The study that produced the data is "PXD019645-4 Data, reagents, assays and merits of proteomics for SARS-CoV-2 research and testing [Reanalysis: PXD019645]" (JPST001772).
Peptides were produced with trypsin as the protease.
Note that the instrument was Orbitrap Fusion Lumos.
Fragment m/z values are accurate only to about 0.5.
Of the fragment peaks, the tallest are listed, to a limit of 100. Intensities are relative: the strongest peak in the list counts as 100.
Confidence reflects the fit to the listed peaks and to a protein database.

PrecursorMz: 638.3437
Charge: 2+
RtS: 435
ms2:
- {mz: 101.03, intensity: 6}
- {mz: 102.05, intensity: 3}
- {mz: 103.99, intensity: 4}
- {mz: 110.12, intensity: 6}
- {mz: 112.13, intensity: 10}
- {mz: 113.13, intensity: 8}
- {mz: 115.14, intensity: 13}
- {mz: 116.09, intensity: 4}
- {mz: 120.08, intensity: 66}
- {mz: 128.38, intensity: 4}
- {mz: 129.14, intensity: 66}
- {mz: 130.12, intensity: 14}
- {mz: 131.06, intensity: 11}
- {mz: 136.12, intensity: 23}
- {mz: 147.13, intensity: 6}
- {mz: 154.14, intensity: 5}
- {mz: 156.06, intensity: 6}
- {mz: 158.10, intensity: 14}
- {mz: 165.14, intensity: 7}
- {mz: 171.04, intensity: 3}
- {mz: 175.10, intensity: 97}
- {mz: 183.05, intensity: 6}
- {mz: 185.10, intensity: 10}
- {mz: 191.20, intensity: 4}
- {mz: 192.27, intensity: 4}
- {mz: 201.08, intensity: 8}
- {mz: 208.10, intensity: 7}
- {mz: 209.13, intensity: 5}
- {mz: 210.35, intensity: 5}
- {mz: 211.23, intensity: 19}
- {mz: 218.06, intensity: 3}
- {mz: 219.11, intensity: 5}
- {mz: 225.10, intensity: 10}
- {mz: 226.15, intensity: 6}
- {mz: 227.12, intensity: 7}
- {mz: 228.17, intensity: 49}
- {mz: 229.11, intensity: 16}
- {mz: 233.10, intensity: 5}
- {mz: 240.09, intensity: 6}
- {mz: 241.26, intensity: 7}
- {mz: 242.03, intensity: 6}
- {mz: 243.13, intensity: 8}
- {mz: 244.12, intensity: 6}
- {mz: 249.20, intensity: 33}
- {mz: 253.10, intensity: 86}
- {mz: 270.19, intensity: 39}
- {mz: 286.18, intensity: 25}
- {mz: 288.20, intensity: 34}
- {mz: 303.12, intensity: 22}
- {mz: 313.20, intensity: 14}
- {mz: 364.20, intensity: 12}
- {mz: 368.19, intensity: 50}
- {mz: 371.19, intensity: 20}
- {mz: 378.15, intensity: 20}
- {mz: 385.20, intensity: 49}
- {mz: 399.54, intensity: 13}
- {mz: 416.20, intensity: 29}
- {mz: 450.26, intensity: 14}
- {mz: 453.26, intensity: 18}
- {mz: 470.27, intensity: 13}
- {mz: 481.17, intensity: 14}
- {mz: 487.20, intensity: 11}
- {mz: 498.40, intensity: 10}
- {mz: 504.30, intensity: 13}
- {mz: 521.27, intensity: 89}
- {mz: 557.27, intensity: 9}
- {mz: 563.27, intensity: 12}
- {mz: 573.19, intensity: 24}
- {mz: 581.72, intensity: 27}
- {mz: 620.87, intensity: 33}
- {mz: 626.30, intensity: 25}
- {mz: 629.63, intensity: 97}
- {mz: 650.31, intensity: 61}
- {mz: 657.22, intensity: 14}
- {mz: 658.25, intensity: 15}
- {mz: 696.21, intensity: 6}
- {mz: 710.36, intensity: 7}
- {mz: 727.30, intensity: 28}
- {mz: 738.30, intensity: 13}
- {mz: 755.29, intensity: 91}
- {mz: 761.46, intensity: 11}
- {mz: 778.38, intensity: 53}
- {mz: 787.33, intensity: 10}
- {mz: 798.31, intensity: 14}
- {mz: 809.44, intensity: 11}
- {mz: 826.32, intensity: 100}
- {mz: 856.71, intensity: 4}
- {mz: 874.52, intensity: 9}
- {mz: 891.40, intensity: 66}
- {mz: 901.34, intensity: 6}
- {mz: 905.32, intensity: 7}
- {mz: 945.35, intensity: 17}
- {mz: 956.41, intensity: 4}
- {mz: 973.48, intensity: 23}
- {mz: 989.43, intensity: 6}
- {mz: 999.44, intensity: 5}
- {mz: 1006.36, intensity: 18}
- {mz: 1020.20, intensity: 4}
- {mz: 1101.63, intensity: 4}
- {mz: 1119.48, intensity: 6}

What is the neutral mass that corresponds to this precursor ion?
The expression (m/z − 1.00728) × 2 evaluates to 1274.673 Da.

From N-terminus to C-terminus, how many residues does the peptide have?
10 residues in total.

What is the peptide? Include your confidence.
{"LRDLQEAFQR": "99%"}

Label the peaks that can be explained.
120.08,imm(F)
158.10,y1-NH3
175.10,y1
253.10,b2-NH3
270.19,b2
286.18,y2-NH3
303.12,y2
368.19,b3-NH3
378.15,b6^2
385.20,b3
450.26,y3
470.27,a4
481.17,b4-NH3
487.20,b8^2
498.40,b4
521.27,y4
581.72,y9^2
626.30,b5
629.63,precursor-H2O^2
650.31,y5
738.30,b6-NH3
755.29,b6
778.38,y6
809.44,b7-NH3
826.32,b7
891.40,y7
956.41,b8-NH3
973.48,b8
989.43,y8-NH3
1006.36,y8
1101.63,b9

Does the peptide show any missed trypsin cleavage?
1, namely after R2.

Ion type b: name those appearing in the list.
b2, b3, b4, b5, b6, b7, b8 and b9.

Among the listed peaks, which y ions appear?
y1, y2, y3, y4, y5, y6, y7, y8 and y9.

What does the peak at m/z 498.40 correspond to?
The signal at m/z 498.40 is annotated b4: the first 4 residues (LRDL), charge 1+.